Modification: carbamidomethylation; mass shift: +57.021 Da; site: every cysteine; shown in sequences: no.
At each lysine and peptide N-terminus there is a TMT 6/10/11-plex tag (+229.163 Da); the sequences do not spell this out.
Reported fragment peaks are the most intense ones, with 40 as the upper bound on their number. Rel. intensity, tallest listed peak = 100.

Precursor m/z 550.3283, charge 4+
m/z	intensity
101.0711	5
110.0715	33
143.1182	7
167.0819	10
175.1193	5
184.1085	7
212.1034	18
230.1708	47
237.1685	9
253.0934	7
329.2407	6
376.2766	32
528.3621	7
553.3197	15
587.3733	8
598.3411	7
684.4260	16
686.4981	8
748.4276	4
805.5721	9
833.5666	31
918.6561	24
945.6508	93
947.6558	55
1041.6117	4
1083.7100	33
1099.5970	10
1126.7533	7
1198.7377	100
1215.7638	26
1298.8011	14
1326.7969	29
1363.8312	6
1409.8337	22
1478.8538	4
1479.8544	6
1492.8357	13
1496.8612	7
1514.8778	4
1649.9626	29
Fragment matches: immonium Q = 101.07; immonium H = 110.07; int PN-28 = 184.11; int PN = 212.10; whole tag = 230.17; y2^2+ = 237.17; int HD = 253.09; b1 = 329.24; y1 = 376.28; y3 = 587.37; y4 = 684.43; b2 = 686.50; a3 = 805.57; b3 = 833.57; b5 = 1083.71; b6 = 1198.74; a7 = 1298.80; b7 = 1326.80; b8-18 = 1409.83; b9-18 = 1496.86; b9 = 1514.88
Peptide: VKFIHDQTSPNPK, probability 0.99
Calculated monoisotopic mass: 2197.2828 Da
Matched intensity: 57%
Bond coverage: 10 of 12
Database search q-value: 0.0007
From protein: Tricarboxylate transport protein, mitochondrial (SLC25A1, P53007)
Precursor neutral mass: 2197.284 Da
Residues the ladder does not order: I4-H5, T8-S9

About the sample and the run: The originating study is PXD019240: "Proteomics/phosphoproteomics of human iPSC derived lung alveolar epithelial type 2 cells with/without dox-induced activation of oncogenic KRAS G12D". Taxonomy: Homo sapiens. The digest was prepared with trypsin. The spectra were recorded on Q Exactive HF-X. The software merged each recognised isotope cluster into one peak at charge 1.